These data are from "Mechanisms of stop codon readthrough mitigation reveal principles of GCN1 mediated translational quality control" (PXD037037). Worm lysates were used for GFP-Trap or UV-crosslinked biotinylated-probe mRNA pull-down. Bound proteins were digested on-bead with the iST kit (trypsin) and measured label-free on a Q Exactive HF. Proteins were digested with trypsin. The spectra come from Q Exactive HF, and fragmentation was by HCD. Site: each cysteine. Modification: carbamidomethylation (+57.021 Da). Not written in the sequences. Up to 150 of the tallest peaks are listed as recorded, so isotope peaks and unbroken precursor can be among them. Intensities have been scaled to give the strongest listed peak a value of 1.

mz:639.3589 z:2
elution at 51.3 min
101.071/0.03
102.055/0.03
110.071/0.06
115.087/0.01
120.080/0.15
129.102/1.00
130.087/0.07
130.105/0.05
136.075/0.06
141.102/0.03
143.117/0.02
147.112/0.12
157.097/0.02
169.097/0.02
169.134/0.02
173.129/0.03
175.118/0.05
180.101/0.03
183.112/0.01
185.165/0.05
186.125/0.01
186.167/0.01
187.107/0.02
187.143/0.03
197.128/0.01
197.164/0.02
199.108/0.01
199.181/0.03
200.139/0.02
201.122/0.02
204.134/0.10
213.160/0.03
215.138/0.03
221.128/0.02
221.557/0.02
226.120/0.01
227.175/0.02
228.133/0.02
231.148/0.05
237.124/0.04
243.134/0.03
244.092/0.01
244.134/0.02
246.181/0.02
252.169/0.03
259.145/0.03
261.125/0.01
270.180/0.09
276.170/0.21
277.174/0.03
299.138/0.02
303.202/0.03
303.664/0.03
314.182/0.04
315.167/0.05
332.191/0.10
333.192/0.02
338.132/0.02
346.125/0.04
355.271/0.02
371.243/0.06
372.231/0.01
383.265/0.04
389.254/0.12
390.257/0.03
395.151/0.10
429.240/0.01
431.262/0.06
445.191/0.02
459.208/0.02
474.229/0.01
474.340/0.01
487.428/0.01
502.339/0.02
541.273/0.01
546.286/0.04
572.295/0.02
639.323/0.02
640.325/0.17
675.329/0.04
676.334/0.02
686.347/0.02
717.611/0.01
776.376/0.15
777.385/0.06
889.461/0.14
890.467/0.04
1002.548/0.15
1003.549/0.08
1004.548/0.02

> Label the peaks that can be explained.
y1+ at 147.112 | y2+ at 204.134 | y3+ at 332.191 | y4+ at 431.262 | y5+ at 546.286 | y6+ at 675.329 | y7+ at 776.376 | y8+ at 889.461 | y9+ at 1002.548 | b2+ at 276.170 | b3+ at 389.254 | b4+ at 502.339 | y1-H2O+ at 129.102 | y1-NH3+ at 130.087 | y2-H2O+ at 186.125 | y2-NH3+ at 187.107 | y3-H2O+ at 314.182 | y3-NH3+ at 315.167 | b2-NH3+ at 259.145 | b3-H2O+ at 371.243 | b3-NH3+ at 372.231 | a4+ at 474.340 | int(TED) at 346.125 | int(KLI) at 355.271 | int(TEDV) at 445.191 | int(ITED) at 459.208 | imm(Q) at 101.071 | imm(E) at 102.055 | imm(F) at 120.080 | y1-H2O+ isotope at 130.105 | b2+ isotope at 277.174 | y3+ isotope at 333.192 | b3+ isotope at 390.257 | y6+ isotope at 676.334 | y7+ isotope at 777.385 | y8+ isotope at 890.467 | y9+ isotope at 1003.549 | y9+ 2nd isotope at 1004.548

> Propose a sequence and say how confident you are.
FKLITEDVQGK
Posterior probability: 99%

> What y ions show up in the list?
y1, y2, y3, y4, y5, y6, y7, y8 and y9.

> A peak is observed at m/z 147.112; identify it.
It is y1+ at m/z 147.112: the last residue (K), charge 1+.

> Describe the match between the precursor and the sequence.
The calculated m/z equals 639.3586; accordingly, the error equals +0.4 ppm.